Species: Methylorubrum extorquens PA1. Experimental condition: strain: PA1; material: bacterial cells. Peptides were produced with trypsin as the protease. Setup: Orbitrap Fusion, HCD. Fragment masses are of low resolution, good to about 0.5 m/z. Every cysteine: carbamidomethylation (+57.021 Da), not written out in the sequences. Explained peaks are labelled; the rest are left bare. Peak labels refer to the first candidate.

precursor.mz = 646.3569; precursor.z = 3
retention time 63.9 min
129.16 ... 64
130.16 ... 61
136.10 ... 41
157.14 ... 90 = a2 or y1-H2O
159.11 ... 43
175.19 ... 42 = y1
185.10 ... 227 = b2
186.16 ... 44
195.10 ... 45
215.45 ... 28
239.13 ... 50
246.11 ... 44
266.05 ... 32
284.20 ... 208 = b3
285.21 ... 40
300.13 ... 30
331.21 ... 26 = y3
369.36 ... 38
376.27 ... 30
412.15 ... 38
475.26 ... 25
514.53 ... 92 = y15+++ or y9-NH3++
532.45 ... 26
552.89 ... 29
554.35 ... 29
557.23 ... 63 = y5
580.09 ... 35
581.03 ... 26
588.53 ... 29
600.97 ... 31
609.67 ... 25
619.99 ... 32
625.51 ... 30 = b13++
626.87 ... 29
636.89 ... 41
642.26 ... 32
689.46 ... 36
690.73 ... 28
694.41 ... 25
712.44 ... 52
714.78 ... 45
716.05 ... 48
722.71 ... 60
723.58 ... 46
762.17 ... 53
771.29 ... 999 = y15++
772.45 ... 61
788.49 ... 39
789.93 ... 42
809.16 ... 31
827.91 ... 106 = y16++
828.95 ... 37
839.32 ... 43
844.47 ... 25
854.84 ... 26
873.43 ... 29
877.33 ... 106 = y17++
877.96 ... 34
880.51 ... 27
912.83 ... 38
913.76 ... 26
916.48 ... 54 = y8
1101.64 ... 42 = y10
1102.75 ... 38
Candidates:
1) IAVIPGDGIGKEVMPEGVR, confident, 99%
Modified residues: none
Precursor error: +1.9 ppm
Matched intensity: 52%
Bond coverage: 9 of 18
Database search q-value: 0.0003
Neutral mass: 1936.049 Da